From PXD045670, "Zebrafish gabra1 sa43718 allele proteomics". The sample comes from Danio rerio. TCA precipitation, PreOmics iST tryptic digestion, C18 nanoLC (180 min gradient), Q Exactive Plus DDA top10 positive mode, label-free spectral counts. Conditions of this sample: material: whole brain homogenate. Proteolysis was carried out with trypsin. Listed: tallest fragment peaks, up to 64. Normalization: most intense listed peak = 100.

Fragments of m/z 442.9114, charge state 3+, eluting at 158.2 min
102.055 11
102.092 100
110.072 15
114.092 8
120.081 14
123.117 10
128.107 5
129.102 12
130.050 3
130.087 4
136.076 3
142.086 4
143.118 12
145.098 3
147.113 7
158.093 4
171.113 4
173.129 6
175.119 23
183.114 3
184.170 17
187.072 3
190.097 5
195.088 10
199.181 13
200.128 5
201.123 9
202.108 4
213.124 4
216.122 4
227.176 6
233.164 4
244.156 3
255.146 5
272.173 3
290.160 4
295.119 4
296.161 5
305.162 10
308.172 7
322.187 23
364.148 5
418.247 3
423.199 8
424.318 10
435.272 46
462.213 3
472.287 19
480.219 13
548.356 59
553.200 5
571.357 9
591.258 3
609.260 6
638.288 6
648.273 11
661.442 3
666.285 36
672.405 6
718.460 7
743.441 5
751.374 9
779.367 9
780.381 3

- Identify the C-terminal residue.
  R (arginine).

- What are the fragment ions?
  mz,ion
102.055,imm. E
110.072,imm. H
120.081,imm. F
143.118,internal-GI-CO
158.093,y1-NH3+
171.113,internal-GI
175.119,y1+
187.072,internal-GE
195.088,b2+
199.181,internal-II-CO
227.176,internal-II
290.160,b3-H2O+
305.162,y2-NH3+
308.172,b3+
322.187,y2+
418.247,y3-NH3+
423.199,b4+
435.272,y3+
462.213,b5-H2O+
480.219,b5+
548.356,y4+
591.258,b6-H2O+
609.260,b6+
638.288,a7+
648.273,b7-H2O+
661.442,y5+
666.285,b7+
718.460,y6+
751.374,a8+
779.367,b8+

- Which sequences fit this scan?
  1. HGIDGEGIILFR, firm

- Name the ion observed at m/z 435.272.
  You are looking at y3+ at m/z 435.272, which corresponds to the last 3 residues (LFR), charge 1+.

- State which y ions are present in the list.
  y1, y2, y3, y4, y5 and y6.

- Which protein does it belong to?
  Protein disulfide-isomerase (pdia3, A0A8M1NXI0), residues 186 to 197.

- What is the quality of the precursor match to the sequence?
  Theoretical m/z 442.9103; mass error +2.4 ppm.